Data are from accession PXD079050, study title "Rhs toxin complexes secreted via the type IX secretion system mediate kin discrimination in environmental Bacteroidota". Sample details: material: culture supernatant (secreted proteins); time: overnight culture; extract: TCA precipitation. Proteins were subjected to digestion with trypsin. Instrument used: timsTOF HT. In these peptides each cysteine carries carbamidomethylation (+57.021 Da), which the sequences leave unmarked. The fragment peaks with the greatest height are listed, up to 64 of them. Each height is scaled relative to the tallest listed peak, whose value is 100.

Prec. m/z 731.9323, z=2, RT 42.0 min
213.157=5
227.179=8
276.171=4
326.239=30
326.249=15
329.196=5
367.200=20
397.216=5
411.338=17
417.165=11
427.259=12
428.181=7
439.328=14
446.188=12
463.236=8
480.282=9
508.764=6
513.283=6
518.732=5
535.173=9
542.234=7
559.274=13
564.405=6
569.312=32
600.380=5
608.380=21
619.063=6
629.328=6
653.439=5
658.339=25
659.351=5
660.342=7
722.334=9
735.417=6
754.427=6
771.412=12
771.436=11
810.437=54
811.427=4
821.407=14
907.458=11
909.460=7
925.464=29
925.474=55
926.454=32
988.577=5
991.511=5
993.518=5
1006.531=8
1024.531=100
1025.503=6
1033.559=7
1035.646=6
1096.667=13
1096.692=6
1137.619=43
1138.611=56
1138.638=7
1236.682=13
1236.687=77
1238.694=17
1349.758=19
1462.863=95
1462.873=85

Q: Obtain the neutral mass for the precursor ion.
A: 1461.850 Da, calculated as (m/z − 1.00728) × 2.

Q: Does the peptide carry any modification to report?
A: No, none.

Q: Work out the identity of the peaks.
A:
| m/z | ion |
|---|---|
| 227.179 | b2 |
| 367.200 | y3 |
| 417.165 | int VDSD |
| 427.259 | int VIVD |
| 439.328 | b4 |
| 446.188 | int DSDK |
| 463.236 | y8++ |
| 480.282 | y4 |
| 569.312 | y10++ |
| 608.380 | y5 |
| 810.437 | y7 |
| 907.458 | y8-H2O |
| 925.464 | y8 |
| 1006.531 | y9-H2O |
| 1024.531 | y9 |
| 1096.667 | b10 |
| 1137.619 | y10 |
| 1236.682 | y11 |
| 1349.758 | y12 |
| 1462.863 | precursor |

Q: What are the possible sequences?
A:
1. LLVIVDSDKLYGK - 0.99